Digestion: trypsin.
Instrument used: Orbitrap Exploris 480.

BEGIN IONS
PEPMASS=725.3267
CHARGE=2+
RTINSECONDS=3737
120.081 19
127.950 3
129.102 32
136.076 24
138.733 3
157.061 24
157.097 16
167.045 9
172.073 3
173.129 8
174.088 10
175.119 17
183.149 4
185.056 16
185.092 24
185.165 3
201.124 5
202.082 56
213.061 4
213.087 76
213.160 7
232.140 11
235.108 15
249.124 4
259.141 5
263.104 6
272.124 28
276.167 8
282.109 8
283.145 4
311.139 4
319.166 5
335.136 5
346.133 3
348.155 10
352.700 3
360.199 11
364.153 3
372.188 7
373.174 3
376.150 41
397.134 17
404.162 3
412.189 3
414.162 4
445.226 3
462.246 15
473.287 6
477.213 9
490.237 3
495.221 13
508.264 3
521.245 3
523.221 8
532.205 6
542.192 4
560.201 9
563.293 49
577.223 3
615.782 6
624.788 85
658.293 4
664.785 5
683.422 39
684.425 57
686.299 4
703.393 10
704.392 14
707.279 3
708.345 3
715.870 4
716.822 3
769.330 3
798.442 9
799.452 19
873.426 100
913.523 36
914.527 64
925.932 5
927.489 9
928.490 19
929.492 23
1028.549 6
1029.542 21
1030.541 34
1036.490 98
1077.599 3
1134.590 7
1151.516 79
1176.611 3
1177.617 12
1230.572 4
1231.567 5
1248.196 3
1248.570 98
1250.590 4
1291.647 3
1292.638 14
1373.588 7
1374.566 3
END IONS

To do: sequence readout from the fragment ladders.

Taking the precursor at m/z 725.3267 with its charge of 2+, we get a neutral mass of 1448.639 Da.

y series, C-terminal end first, starting from the mass of water plus a proton (19.018):
y1 175.119: +156.101 = R
y2 276.167: +101.048 = T
y3 462.246: +186.079 = W
y4 563.293: +101.047 = T
y6 873.426: +310.133 = possibly F + Y (order not shown)
y7 1036.490: +163.064 = Y
y8 1151.516: +115.026 = D
y9 1248.570: +97.054 = P
From the end of the y ladder to the whole peptide (MH+): 201.08 = possibly N + S (order not shown)

b ladder, read from the N-terminal end, beginning with a proton (1.007):
b2 202.082: +201.075 = possibly N + S (order not shown)
b4 414.162: +212.080 = possibly D + P (order not shown)
b5 577.223: +163.061 = Y

The steps fix [gap 201.075]PDY[gap 310.133]TWTR, where a mass stands for residues that they leave open.

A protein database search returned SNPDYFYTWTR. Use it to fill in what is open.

201.075 Da is SN, whose residues add up to 201.075.
310.133 Da is FY, whose residues add up to 310.132.
Its calculated mass is 1448.636 Da, and the precursor gives 1448.639.

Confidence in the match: very strong, 99%
Peaks accounted for: imm F (120.081); imm Y (136.076); a(2) (174.088); y(1) (175.119); b(2)-17 (185.056); int PD-28 (185.092); b(2) (202.082); int PD (213.087); y(2)-17 (259.141); y(2) (276.167); b(3)-17 (282.109); int YF-28 (283.145); int YF (311.139); int PDY (376.150); b(4)-17 (397.134); int FYT (412.189); b(4) (414.162); y(3) (462.246); int PDYF (523.221); b(5)-17 (560.201); y(4) (563.293); b(5) (577.223); y(9)-18(2+) (615.782); y(9)(2+) (624.788); y(5)-18 (708.345); y(6) (873.426); y(7) (1036.490); y(8) (1151.516); y(9) (1248.570)
Apparently also in the isolation window: GVDFTEDPLLQGR [z=2] - b(2) (157.097); y(2) (232.140); b(3) (272.124); y(3) (360.199); y(4) (473.287); y(6) (683.422); y(7) (798.442); y(8) (927.489)